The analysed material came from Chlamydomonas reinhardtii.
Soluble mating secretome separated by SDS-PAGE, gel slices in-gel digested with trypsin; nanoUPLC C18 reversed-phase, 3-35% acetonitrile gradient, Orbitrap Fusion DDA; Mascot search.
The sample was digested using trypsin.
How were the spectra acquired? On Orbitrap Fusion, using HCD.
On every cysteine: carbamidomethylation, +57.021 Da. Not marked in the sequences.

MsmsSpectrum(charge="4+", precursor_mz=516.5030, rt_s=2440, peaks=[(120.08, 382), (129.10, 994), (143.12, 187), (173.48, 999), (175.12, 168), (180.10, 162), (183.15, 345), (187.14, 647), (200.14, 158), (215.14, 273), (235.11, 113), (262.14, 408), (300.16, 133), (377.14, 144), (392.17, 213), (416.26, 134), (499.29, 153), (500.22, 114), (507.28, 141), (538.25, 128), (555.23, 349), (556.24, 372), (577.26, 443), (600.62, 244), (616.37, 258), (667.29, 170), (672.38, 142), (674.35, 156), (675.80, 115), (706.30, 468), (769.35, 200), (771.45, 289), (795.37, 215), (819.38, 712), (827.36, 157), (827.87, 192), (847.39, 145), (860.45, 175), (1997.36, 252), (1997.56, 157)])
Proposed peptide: AKPIGVM(ox)QM(ox)LDQGERDDK, 0.90
Modifications: oxidation on M7 and oxidation on M9
Error: +0.3 ppm
Intensity explained: 24%
Bonds covered: 6 of 17
Protein match: Soluble inorganic pyrophosphatase 2 (ppa2, Q949J1)
Protein positions: 96-113
Species: Chlamydomonas reinhardtii
Labelled peaks:
| m/z | ion |
|---|---|
| 262.14 | y2 |
| 847.39 | y7 |
| 538.25 | y9++ |
| 675.80 | y11++ |
| 827.36 | y14++ |
| 200.14 | b2 |
| 129.10 | y1-H2O |
| 667.29 | y11-NH3++ |
| 795.37 | y14-CH4SO++ |
| 827.87 | y14++ 13C |